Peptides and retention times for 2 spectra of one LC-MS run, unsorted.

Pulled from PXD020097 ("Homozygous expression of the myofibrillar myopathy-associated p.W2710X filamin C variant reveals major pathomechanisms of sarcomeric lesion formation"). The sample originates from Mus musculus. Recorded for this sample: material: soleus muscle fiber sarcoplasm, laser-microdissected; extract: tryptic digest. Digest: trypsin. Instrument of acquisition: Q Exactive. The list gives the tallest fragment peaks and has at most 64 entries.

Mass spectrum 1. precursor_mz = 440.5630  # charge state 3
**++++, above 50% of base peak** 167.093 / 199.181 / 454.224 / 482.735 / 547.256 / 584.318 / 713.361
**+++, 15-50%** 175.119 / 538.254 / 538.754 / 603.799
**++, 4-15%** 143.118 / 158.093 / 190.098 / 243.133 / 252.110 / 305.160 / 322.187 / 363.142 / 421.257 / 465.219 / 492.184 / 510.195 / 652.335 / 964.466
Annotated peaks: y1 (175.119); y2 (322.187); y3 (421.257); y4 (584.318); y5 (713.361); y6^2+ (454.224); y7 (964.466); y7^2+ (482.735); y8^2+ (547.256); y9^2+ (603.799); y1-17 (158.093); y2-17 (305.160); y8-18^2+ (538.254); a2 (199.181); int LE (243.133); int GH(cam) (252.110); int EGH(cam)E (510.195)
Top hit: LLEGH(cam)EYVFR
Match probability: 90%
Other contenders: none
Recorded at 46.2 min

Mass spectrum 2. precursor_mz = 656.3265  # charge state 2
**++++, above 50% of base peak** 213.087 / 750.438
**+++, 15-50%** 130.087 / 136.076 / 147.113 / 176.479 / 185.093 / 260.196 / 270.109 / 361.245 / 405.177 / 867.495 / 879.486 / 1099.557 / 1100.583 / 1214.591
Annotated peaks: y1 (147.113); y2 (260.196); y3 (361.245); y6 (750.438); y7 (879.486); y9 (1099.557); y10 (1214.591); b2 (213.087); b3 (270.109); y1-17 (130.087); a2 (185.093); immonium Y (136.076)
Top hit: PDGYEFLETLK
Match probability: 99%
Other contenders: none
Recorded at 74.2 min